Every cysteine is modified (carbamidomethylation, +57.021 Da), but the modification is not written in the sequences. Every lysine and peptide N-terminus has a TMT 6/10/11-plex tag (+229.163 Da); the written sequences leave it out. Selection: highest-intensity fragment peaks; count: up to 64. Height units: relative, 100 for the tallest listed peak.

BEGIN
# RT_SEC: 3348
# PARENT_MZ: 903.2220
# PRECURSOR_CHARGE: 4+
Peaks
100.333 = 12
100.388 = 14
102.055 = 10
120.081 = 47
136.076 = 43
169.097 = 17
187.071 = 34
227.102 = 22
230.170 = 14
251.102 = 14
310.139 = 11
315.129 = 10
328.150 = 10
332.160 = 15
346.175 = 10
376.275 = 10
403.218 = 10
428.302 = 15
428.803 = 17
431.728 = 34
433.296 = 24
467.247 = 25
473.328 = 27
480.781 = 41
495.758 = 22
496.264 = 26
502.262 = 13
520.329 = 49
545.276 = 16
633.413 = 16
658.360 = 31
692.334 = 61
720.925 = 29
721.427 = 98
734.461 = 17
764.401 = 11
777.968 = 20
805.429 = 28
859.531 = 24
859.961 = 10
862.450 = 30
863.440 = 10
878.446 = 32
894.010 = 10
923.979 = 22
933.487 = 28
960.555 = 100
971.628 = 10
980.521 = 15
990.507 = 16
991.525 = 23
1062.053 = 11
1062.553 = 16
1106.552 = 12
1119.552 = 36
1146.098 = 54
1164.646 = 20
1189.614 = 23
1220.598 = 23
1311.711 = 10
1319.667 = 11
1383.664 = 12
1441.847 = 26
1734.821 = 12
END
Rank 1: AEDLFGAGELSPAYIECVAQVSVDKPTER
Posterior probability: 0.99
Modifications: only the fixed ones
Calculated monoisotopic mass: 3608.8438 Da
Matched intensity: 34%
Fragment assignments:
- immonium E, 102.055
- immonium F, 120.081
- immonium Y, 136.076
- cleaved tag, 230.170
- internal PTE-H2O, 310.139
- internal GAGE, 315.129
- internal PTE, 328.150
- internal PAY, 332.160
- y4, 502.262
- b3, 545.276
- b4, 658.360
- y18^3, 764.401
- b5, 805.429
- b6, 862.450
- y14^2, 923.979
- b7, 933.487
- y15^2, 980.521
- b8, 990.507
- y16^2, 1062.053
- y16^2 isotope, 1062.553
- b9, 1119.552
- y18^2, 1146.098
- y19^2, 1189.614
- b11, 1319.667

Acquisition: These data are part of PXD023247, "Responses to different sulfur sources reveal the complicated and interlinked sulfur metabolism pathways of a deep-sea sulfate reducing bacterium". The sample was taken from Oceanidesulfovibrio marinus. The sample: run type: fraction series; strain: CS1; material: cells. Peptides were generated by digestion with trypsin. Tandem mass spectra were obtained on Q Exactive Plus by means of HCD fragmentation.